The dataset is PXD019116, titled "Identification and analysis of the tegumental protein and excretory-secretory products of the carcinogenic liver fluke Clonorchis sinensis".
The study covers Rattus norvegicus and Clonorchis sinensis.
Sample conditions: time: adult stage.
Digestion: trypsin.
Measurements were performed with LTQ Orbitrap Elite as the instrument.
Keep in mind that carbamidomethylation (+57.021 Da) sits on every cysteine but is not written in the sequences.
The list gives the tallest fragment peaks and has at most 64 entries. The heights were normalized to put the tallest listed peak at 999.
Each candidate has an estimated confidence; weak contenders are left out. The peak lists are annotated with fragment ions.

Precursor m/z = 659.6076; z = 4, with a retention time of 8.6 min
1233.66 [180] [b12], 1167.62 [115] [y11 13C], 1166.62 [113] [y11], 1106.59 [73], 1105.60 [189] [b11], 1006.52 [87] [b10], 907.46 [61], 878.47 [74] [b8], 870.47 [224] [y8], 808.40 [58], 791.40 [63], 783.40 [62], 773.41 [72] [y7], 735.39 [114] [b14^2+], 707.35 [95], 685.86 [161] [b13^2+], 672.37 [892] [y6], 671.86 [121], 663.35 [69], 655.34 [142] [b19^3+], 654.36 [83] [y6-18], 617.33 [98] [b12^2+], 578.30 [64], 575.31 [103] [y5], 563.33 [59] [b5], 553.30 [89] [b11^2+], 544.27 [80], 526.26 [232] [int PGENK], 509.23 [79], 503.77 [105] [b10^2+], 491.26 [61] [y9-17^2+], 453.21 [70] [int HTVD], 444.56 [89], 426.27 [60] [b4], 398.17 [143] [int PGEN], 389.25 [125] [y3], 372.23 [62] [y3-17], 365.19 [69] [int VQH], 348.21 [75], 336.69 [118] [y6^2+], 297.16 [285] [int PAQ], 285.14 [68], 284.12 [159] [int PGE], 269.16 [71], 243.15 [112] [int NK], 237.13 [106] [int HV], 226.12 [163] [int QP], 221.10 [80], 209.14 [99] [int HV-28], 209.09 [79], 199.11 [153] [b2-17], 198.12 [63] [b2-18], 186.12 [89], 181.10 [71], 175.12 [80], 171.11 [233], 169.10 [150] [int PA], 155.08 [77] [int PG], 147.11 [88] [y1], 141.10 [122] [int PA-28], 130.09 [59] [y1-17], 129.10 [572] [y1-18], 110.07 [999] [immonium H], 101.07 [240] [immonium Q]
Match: KSPIHTVDAGVQHVPAQPTPGENKK
Match probability: 99%
PTMs: none; Chemical formula: C115H187N35O36; Calculated monoisotopic mass: 2634.3878 Da; Matched intensity: 81%; Bonds covered: 14 of 24; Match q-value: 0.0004